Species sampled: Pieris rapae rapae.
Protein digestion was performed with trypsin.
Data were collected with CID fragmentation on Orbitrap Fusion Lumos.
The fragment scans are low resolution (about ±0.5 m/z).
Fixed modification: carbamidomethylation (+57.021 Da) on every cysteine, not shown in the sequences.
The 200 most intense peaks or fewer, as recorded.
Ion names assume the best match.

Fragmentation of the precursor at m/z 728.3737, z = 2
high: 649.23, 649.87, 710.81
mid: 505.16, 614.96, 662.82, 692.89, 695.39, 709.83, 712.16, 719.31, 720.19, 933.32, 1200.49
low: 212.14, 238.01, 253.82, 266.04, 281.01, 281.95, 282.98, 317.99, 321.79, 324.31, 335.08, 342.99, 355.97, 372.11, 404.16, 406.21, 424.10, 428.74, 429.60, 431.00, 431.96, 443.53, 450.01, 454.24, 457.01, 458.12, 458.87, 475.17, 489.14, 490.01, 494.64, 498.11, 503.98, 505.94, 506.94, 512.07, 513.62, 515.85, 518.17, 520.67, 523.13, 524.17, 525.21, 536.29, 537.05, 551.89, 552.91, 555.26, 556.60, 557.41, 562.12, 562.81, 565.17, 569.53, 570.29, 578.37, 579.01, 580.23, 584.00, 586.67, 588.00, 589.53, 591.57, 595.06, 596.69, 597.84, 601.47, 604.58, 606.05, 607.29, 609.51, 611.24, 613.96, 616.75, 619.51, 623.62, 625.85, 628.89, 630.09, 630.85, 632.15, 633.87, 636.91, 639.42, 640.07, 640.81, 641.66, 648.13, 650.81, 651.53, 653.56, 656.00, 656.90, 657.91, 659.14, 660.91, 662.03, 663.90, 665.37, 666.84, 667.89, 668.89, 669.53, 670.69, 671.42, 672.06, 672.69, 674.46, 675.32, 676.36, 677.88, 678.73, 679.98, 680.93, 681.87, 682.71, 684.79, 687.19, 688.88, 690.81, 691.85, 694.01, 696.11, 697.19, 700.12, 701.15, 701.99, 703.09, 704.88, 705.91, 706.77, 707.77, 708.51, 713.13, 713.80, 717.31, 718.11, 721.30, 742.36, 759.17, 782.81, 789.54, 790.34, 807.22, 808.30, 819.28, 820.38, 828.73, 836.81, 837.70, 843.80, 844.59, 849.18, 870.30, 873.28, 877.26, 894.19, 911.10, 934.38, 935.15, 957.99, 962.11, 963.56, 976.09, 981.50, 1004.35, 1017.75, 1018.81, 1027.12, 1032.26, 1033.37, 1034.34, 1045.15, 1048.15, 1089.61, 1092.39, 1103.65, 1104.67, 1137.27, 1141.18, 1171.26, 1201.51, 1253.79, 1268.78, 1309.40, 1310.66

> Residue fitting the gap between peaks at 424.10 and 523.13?
The spacing comes out at 99.03. That corresponds to valine (V), residue mass 99.07.

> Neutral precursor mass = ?
1454.733 Da. Working: subtract the proton mass 1.00728 from the m/z, then multiply by 2.

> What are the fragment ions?
475.17 y4+, 649.23 y6+, 819.28 y8+, 933.32 y9+, 1200.49 y12+, 677.88 y14++, 424.10 b5+, 523.13 b6+, 807.22 b9+, 981.50 b11+, 406.21 b5-H2O+, 505.16 b6-H2O+, 877.26 b10-NH3+, 524.17 b6+ 13C, 808.30 b9+ 13C, 820.38 y8+ 13C, 934.38 y9+ 13C, 1201.51 y12+ 13C

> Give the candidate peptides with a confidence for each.
1. TGPPAVNVASSEQAK: confident

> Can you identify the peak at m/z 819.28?
m/z 819.28 corresponds to y8+, i.e. the last 8 residues (VASSEQAK), charge 1+.

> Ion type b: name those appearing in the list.
b5, b6, b9 and b11.